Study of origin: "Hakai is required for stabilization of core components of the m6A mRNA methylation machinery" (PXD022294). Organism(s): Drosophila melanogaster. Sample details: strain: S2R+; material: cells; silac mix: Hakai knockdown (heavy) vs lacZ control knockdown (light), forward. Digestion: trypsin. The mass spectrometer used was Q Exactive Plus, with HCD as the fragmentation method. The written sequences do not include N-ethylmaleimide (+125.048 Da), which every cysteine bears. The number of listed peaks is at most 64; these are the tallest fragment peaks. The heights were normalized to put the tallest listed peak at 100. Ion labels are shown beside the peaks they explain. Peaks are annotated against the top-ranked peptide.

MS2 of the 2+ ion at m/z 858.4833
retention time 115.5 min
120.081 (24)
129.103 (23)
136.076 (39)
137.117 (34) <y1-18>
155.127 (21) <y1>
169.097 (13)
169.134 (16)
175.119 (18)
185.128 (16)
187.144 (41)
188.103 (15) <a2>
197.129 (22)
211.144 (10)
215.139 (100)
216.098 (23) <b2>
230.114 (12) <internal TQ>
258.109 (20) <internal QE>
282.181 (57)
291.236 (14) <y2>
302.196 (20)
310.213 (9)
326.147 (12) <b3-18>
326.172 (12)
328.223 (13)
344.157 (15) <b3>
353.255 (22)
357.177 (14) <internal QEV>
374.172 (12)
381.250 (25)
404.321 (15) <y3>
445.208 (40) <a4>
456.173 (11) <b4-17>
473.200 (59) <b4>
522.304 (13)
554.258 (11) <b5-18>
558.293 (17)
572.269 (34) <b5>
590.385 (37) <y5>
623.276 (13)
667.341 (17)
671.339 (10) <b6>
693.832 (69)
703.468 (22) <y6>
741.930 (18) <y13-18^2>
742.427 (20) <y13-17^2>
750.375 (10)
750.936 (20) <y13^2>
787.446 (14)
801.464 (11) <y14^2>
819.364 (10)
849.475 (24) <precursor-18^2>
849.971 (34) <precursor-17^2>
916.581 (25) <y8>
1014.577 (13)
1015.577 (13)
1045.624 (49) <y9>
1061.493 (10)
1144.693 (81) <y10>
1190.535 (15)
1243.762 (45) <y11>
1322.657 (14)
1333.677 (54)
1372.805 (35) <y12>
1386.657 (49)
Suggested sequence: NTQEVVENVIGELK(+8)K(+8)
Certainty: high, 99%
Lower-ranked matches: none
Monoisotopic mass: 1714.9436 Da | Share of listed intensity explained: 49% | Protein: AT21416p (Past1, Q8T8W3) | Protein positions: 16-30 | Measured neutral mass: 1714.952 Da